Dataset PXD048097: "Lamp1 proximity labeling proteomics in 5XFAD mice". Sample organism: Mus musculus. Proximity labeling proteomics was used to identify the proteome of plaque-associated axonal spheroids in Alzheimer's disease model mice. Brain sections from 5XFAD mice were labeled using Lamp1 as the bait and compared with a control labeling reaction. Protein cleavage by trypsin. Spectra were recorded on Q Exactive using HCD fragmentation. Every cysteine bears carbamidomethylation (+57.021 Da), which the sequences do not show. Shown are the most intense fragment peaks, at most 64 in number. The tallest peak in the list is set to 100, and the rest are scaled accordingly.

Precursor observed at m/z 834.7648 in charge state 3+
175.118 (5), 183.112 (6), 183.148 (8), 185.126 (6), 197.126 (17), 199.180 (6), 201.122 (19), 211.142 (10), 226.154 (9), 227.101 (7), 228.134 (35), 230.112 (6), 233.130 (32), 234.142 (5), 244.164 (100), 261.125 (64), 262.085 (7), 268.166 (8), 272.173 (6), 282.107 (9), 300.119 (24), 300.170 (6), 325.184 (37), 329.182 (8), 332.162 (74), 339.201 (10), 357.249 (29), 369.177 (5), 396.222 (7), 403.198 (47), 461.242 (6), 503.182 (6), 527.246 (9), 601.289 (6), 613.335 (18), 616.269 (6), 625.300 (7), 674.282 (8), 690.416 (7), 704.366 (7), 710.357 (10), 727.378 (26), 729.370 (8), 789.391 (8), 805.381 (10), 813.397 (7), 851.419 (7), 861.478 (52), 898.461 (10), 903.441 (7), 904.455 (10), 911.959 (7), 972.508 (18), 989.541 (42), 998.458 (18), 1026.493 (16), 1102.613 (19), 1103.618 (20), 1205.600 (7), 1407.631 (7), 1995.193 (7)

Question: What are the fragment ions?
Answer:
y2	244.16
y3	357.25
y6	690.42
y8	861.48
y9	989.54
y10	1102.61
b2	261.13
b3	332.16
b4	403.20
b6	613.34
b7	727.38
b10	1026.49
y2-H2O	226.15
y9-NH3	972.51
b2-CH4SO	197.13
b3-CH4SO	268.17
b4-CH4SO	339.20
b7-NH3	710.36
a2	233.13
PI-CO internal	183.15
LA internal	185.13
PI internal	211.14
IN internal	228.13
NM[+15.9949] internal	262.09
PSD-H2O internal	282.11
PSD internal	300.12
PIN internal	325.18
APIN internal	396.22
PSDIN internal	527.25
PSDINM[+15.9949] internal	674.28
y10 M+1	1103.62

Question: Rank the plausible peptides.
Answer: {"M[+15.9949]LAAPINPSDINM[+15.9949]IQGNYGLLPK": "near certain, 99%"}

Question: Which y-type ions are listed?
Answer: y2, y3, y6, y8, y9 and y10.